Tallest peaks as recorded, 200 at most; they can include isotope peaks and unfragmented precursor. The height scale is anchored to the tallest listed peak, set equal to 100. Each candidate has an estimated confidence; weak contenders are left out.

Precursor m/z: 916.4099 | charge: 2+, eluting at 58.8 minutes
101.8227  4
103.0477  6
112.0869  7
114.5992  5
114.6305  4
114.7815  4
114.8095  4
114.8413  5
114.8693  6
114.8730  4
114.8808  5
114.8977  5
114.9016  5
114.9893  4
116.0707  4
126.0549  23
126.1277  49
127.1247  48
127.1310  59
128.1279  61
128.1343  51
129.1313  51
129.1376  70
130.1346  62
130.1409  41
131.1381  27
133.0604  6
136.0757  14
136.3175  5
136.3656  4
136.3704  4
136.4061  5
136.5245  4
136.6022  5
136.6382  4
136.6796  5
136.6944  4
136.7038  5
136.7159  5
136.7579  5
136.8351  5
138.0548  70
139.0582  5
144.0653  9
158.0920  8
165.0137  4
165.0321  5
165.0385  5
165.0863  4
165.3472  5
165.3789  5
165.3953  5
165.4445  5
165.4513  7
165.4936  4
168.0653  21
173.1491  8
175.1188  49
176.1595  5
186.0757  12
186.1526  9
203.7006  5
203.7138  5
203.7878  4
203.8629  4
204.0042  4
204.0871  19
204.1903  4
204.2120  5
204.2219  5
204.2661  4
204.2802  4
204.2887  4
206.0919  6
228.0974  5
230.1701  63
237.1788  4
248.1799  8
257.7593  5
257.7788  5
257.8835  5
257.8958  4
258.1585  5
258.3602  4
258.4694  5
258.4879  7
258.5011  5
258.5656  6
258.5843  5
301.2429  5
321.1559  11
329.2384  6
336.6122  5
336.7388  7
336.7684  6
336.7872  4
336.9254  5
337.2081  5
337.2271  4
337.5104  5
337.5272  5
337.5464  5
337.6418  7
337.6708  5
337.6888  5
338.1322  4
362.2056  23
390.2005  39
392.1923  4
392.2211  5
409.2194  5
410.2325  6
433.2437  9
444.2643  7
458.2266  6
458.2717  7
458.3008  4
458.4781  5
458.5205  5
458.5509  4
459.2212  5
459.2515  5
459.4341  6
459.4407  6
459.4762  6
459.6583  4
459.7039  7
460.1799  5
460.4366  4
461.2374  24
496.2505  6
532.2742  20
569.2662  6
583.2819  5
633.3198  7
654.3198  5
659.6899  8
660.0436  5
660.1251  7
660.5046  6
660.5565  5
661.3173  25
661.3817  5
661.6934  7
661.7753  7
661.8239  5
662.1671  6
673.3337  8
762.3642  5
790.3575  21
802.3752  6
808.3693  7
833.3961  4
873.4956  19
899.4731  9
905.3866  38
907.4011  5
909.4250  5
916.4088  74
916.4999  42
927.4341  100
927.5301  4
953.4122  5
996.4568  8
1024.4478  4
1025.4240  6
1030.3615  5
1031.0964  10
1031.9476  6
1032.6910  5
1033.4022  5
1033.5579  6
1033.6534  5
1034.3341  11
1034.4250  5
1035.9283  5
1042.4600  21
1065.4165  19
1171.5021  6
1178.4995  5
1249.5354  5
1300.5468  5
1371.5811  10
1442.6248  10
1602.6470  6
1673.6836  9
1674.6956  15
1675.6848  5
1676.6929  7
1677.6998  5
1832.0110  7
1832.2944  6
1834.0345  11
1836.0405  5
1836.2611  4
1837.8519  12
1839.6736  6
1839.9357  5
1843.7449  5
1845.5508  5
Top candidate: (tmt)-C(cam)AAEEN(deam)C(cam)LASSAYR (99%)
Modified residues: a TMT 6/10/11-plex tag on the N-terminus, carbamidomethylation on C1, deamidation on N6 and carbamidomethylation on C7 | Precursor error: -1.5 ppm | Explained intensity: 53% | Protein match: Protein-lysine 6-oxidase (Lox, P28301) | Location: 232-245 | Measured neutral mass: 1830.805 Da
Ion assignments:
- 112.0869: imm R-NH3
- 126.1277: reporter
- 127.1247: reporter
- 127.1310: reporter
- 128.1279: reporter
- 128.1343: reporter
- 129.1313: reporter
- 129.1376: reporter
- 130.1346: reporter
- 130.1409: reporter
- 131.1381: reporter
- 136.0757: imm Y
- 158.0920: y1-NH3
- 175.1188: y1
- 230.1701: cleaved tag
- 321.1559: y2-NH3
- 362.2056: a1
- 390.2005: b1
- 392.1923: y3-NH3
- 409.2194: y3
- 433.2437: a2
- 461.2374: b2
- 496.2505: y4
- 532.2742: b3
- 583.2819: y5
- 633.3198: a4
- 654.3198: y6
- 661.3173: b4
- 762.3642: a5
- 790.3575: b5
- 905.3866: b6
- 907.4011: p-H2O++
- 909.4250: y8-H2O
- 916.4088: p++
- 927.4341: y8
- 1024.4478: y9-H2O
- 1042.4600: y9
- 1065.4165: b7
- 1171.5021: y10
- 1178.4995: b8
- 1249.5354: b9
- 1300.5468: y11
- 1371.5811: y12
- 1442.6248: y13

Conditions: Sample source (organism): Mus musculus. Sample conditions: material: primary lung fibroblasts; tmt channels: control, hypoosmotic, hyperosmotic, low temperature, high temperature (duplicates) mixed in one run. The protein sample was treated with trypsin for digestion. MS/MS on Q Exactive, fragmentation by HCD.